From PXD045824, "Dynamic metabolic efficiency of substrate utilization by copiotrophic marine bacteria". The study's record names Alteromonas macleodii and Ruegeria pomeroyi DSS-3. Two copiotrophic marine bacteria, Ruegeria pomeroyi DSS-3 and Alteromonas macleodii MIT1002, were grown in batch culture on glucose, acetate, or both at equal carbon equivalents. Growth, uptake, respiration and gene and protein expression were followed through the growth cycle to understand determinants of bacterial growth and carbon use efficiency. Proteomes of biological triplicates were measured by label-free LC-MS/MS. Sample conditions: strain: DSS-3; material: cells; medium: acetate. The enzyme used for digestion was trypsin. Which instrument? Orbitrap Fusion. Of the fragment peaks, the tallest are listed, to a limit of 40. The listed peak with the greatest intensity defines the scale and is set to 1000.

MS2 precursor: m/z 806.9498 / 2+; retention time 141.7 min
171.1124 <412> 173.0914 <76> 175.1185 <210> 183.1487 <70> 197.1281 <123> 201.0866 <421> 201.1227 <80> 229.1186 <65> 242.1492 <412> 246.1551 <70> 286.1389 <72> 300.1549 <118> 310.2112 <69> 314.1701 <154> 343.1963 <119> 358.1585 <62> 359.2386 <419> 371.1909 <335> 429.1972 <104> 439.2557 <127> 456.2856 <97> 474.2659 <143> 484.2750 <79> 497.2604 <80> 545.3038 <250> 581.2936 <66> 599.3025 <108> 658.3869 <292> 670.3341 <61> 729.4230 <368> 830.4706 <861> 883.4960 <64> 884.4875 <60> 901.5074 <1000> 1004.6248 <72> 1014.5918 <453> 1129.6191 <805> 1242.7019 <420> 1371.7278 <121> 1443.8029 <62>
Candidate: GLAELDLATALADLAR (99%)
Modified residues: none
Chemical formula: C70H121N19O24
Monoisotopic mass: 1611.8832 Da
Precursor mass error: +1.2 ppm
Intensity explained: 89%
Bonds covered: 14 of 15
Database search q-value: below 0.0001
Species: Ruegeria pomeroyi
Stretches of unproven order: G1-L2
Assigned peaks: 175.1185 is y1, 246.1551 is y2, 359.2386 is y3, 474.2659 is y4, 545.3038 is y5, 658.3869 is y6, 729.4230 is y7, 830.4706 is y8, 901.5074 is y9, 1014.5918 is y10, 1129.6191 is y11, 1242.7019 is y12, 171.1124 is b2, 242.1492 is b3, 371.1909 is b4, 484.2750 is b5, 599.3025 is b6, 883.4960 is y9-18, 581.2936 is b6-18, 343.1963 is a4, 173.0914 is int. AT, 201.0866 is int. AE, 201.1227 is int. LD-28, 229.1186 is int. LD, 300.1549 is int. DLA, 314.1701 is int. LAE, 358.1585 is int. ELD, 429.1972 is int. AELD